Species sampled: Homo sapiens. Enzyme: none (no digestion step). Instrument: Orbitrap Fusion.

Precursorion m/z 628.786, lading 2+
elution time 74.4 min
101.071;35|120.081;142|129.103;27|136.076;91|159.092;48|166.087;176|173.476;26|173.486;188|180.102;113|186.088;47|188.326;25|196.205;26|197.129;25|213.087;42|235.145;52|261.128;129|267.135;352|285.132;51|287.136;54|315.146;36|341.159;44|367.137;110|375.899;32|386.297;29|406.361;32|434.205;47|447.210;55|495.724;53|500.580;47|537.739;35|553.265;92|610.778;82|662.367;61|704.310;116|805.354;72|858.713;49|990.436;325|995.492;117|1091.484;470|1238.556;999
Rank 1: IM(ox)WQETGQTF - very high
Chemical formula: C56H81N13O18S | Share of listed intensity explained: 49% | Backbone bonds with an ion: 6 of 9 | Species: Homo sapiens | Precursor neutral mass: 1255.557 Da | Residues the ladder does not order: I1-M2, Q4-E5, G7-Q8
Labelled peaks: 1091.48 b9 | 267.14 y2 | 990.44 b8 | 166.09 y1 | 120.08 immonium F | 261.13 b2 | 704.31 b5 | 553.27 y5 | 805.35 b6 | 447.21 b3 | 287.14 internal TGQ | 159.09 immonium W | 186.09 internal GQ | 434.21 y4-H2O | 315.15 internal WQ | 101.07 immonium Q | 197.13 b2-CH4SO